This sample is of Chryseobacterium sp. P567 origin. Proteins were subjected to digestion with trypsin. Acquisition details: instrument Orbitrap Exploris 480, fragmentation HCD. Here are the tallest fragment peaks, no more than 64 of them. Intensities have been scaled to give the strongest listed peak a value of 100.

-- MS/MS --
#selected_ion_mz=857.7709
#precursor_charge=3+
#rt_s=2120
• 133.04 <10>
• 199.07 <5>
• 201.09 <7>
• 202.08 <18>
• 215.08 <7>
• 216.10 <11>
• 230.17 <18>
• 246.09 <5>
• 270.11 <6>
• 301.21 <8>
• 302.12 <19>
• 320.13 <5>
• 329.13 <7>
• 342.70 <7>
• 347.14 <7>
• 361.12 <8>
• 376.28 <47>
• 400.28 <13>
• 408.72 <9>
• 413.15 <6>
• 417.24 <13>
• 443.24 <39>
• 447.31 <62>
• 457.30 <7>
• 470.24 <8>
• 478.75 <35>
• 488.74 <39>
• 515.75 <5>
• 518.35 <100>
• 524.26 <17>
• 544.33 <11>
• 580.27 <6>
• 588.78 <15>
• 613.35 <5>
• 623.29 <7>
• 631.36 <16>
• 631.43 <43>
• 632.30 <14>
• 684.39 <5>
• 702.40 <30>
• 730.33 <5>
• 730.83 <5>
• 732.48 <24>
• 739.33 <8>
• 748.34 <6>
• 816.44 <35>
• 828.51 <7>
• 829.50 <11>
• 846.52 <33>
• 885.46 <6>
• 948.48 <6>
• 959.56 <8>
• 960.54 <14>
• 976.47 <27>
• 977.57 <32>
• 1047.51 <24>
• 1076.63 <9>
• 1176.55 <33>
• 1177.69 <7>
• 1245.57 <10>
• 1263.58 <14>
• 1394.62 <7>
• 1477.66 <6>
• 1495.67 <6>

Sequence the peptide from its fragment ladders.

A precursor at m/z 857.7709 with charge 3+ means a neutral mass of 2570.291 Da.

y series read C-terminus first; origin at water plus a proton (19.018):
y1 376.28: +357.26 = K(+229.16)
y2 447.31: +71.03 = A
y3 518.35: +71.04 = A
y4 631.43: +113.08 = L/I
y5 732.48: +101.05 = T
y6 846.52: +114.04 = N
y7 977.57: +131.05 = M
y8 1076.63: +99.06 = V
y9 1177.69: +101.06 = T
Spacing between the final y ion and MH+: 1393.61 = unidentified residues

Beginning at a proton (1.007), read the b ions from the N-terminus:
b1 301.21: +300.20 = A with the terminal +229.16
b2 400.28: +99.07 = V
b3 457.30: +57.02 = G
b4 544.33: +87.03 = S
b5 631.36: +87.03 = S
b6 702.40: +71.04 = A
b7 816.44: +114.04 = N
b8 976.47: +160.03 = C(+57.02)
b9 1047.51: +71.04 = A
b10 1176.55: +129.04 = E
b11 1263.58: +87.03 = S
b12 1394.62: +131.04 = M
b13 1495.67: +101.05 = T

Matched to (tmt)-AVGSSANC(cam)AESMTVMNTIAAK(tmt), 2570.291 Da calc. The mass differences alone cannot distinguish L from I.

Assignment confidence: 99%
What each peak is:
  133.04 C(cam) immonium
  201.09 internal AE
  216.10 internal NT
  230.17 tag ion
  246.09 internal MN
  301.21 b1+
  302.12 internal SMT-H2O
  320.13 internal SMT
  329.13 internal MNT-H2O
  347.14 internal MNT
  361.12 internal C(cam)AE
  376.28 y1+
  400.28 b2+
  447.31 y2+
  457.30 b3+
  518.35 y3+
  544.33 b4+
  613.35 b5-H2O+
  631.36 b5+
  631.43 y4+
  684.39 b6-H2O+
  702.40 b6+
  732.48 y5+
  816.44 b7+
  828.51 y6-H2O+
  829.50 y6-NH3+
  846.52 y6+
  948.48 a8+
  959.56 y7-H2O+
  960.54 y7-NH3+
  976.47 b8+
  977.57 y7+
  1047.51 b9+
  1076.63 y8+
  1176.55 b10+
  1177.69 y9+
  1245.57 b11-H2O+
  1263.58 b11+
  1394.62 b12+
  1477.66 b13-H2O+
  1495.67 b13+